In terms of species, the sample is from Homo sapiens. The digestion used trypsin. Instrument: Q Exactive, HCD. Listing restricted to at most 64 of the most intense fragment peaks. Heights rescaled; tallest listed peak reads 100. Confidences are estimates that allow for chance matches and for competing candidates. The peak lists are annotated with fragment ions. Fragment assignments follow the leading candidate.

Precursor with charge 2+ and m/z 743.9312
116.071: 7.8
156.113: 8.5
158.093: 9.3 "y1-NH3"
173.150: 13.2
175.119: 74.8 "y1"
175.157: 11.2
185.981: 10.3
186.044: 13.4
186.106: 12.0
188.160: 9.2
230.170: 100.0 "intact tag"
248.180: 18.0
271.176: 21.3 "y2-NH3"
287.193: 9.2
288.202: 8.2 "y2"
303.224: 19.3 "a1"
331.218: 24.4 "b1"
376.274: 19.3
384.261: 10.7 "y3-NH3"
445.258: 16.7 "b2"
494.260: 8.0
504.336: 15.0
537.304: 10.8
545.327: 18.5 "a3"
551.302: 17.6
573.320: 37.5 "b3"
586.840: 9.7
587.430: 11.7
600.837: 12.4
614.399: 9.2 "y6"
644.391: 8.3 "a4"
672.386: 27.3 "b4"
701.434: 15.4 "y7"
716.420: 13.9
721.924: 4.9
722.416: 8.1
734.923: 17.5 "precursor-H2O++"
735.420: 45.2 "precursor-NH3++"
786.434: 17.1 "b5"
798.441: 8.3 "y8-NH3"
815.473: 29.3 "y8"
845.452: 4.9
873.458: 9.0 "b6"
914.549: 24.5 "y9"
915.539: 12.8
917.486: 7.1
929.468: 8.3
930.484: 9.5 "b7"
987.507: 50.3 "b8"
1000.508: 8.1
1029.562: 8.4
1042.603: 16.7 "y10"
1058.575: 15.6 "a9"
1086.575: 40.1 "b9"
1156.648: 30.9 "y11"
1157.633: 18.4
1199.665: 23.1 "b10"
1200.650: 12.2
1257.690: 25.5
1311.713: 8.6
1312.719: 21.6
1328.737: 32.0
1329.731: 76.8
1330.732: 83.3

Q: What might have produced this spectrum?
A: {"(+229.16)-TNQVNSGGVLLR": "99%"}